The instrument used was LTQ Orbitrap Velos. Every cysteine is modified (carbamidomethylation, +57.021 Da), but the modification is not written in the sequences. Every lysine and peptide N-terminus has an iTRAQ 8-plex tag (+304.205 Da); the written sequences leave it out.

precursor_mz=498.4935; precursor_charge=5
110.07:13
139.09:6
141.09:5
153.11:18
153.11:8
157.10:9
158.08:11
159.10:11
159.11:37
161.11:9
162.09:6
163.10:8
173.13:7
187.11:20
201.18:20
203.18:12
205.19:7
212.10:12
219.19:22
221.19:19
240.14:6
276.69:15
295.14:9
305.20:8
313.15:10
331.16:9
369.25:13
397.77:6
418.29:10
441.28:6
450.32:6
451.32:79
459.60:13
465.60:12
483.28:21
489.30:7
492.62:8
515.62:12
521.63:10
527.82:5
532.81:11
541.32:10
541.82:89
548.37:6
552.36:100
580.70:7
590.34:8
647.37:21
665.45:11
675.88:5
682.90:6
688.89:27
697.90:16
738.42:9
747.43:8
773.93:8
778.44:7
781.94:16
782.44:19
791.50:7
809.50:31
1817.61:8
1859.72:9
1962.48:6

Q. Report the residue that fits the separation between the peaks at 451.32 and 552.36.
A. The difference is 101.04, which corresponds to threonine (T), residue mass 101.05.

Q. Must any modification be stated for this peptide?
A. Negative.

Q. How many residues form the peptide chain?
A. A total of 16 residues.

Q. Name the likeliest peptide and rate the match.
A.
  KGSSNPNTVSVGSITK: 99%

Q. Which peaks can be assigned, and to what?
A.
157.10,int(VG)
159.11,int(VS-CO)
187.11,int(VS)
212.10,int(NP)
276.69,y2(2+)
295.14,int(PNT-H2O)
313.15,int(PNT)
331.16,int(SVGS)
369.25,b1(2+)
397.77,b2(2+)
441.28,b3(2+)
451.32,y1
489.30,y7-H2O(2+)
532.81,b5-H2O(2+)
541.82,b5(2+)
552.36,y2
590.34,b6(2+)
647.37,b7(2+)
665.45,y3
688.89,b8-H2O(2+)
697.90,b8(2+)
738.42,b9-H2O(2+)
747.43,b9(2+)
781.94,b10-H2O(2+)
782.44,b10-NH3(2+)
791.50,y5-H2O
809.50,y5

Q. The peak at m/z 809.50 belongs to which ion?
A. The identity of the m/z 809.50 peak is y5: the last 5 residues (GSITK), charge 1+.

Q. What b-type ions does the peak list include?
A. b1, b2, b3, b5, b6, b7, b8 and b9.